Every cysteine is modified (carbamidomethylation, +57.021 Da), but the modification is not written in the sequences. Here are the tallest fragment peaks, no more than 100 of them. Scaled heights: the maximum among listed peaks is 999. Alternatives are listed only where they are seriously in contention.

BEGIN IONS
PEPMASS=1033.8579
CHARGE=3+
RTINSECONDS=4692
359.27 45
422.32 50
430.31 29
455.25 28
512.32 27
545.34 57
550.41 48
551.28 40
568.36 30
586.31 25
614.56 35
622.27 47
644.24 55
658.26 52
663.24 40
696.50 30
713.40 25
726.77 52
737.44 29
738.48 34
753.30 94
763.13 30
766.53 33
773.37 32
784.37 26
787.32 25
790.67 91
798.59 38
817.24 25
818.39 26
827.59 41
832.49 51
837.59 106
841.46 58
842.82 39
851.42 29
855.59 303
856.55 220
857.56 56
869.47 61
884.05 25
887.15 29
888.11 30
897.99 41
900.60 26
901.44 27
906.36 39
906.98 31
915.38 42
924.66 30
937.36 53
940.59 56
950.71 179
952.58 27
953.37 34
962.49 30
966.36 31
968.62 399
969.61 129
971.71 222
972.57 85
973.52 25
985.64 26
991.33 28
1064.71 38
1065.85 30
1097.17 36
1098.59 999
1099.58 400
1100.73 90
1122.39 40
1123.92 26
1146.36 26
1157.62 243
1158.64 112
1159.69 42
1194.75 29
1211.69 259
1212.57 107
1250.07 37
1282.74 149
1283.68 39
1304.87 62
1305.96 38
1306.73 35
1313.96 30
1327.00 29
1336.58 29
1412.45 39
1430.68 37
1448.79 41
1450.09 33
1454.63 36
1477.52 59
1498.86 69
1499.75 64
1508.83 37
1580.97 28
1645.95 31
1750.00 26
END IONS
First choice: LAHWSNVMIDDLIAAGSFGEDPTIDALVK picked at isotope +1 (very likely)
PTMs: none | Chemical formula: C139H216N34O44S | Intensity explained: 16% | Measured neutral mass: 3098.552 Da (M+1 peak)
Peak annotations: y11+ at 1157.62, y9+ or b18++ at 971.71, b11+ at 1282.74, y11+ isotope at 1158.64, b14++ at 790.67, y12+ at 1304.87, y5+ at 545.34, y3+ at 359.27, b11+ isotope at 1283.68, b20++ at 1064.71, y12+ isotope at 1305.96, b13+ at 1508.83, y4+ at 430.31, y22++ at 1146.36

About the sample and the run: Derived from Cutibacterium granulosum DSM 20700. Protease: trypsin. Fragmentation by CID; spectra measured on Orbitrap Fusion Lumos. Fragment masses are of low resolution, good to about 0.5 m/z.